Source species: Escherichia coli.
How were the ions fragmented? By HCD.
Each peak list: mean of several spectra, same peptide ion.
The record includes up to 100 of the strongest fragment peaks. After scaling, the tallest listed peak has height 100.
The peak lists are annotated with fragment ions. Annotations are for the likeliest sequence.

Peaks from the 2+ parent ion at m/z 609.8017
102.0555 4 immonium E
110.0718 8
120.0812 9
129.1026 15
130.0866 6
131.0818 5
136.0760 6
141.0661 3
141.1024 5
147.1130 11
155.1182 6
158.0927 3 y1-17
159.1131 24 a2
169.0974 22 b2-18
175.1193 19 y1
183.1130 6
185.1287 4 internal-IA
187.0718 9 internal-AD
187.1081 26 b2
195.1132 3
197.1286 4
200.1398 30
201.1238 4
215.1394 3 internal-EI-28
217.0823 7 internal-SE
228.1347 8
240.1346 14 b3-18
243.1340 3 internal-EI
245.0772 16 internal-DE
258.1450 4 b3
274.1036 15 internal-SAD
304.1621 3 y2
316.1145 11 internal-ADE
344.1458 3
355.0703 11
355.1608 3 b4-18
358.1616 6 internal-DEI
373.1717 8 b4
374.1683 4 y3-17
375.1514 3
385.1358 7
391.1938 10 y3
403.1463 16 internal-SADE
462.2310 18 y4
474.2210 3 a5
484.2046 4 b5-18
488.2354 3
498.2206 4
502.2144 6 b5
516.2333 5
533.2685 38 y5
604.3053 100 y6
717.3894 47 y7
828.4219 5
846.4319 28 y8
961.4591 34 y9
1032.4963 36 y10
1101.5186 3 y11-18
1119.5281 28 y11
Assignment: VSADEIAAASER
Estimated probability: 99%
Modified residues: none | Monoisotopic mass: 1217.5888 Da